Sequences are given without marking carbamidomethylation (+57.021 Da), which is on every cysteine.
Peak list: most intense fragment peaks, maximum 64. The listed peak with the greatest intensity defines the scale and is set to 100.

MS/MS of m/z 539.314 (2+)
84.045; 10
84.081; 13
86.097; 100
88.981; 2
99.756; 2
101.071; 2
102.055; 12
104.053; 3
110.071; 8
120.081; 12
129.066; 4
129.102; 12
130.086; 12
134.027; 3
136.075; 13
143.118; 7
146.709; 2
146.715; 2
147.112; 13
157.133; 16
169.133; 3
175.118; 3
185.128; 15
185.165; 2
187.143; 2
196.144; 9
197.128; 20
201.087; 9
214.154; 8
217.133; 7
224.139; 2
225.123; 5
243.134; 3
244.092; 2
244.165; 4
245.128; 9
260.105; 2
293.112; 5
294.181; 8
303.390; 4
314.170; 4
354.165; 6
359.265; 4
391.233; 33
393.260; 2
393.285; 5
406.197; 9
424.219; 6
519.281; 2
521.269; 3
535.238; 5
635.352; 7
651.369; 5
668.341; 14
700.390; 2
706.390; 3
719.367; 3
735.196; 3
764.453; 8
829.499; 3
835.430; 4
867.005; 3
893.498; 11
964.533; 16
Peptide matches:
  IAELYELVK [near certain]
PTMs: none
Theoretical neutral mass: 1076.6118 Da
Share of listed intensity explained: 57%
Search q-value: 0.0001
Protein: Putative dynactin subunit (A0A3Q0KGS9)
Position in protein: 304-312
Organism: Schistosoma mansoni
Observed mass: 1076.613 Da
Peak annotations: imm. E-H2O 84.045, imm. K-NH3 84.081, imm. L/I 86.097, imm. E 102.055, y1-H2O 129.102, y1-NH3 130.086, imm. Y 136.075, y1 147.112, a2 157.133, b2 185.128, internal AE 201.087, internal EL-H2O 225.123, internal EL 243.134, internal YE 293.112, b3 314.170, y3 359.265, internal ELY 406.197, internal LYEL 519.281, internal ELYE 535.238, y5 651.369, y6 764.453, y7 893.498, y8 964.533
Likely also present: QIEAPFPFK (2+, m/z 538.79): y2 294.181, y3 391.233, y5 635.352, y6 706.390, y7 835.430

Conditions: The material is from Schistosoma mansoni. Experimental condition: material: esophageal fragment of adult worm; time: adult, 45 days after mouse infection. The digestion used trypsin. The spectra were recorded on Q Exactive HF.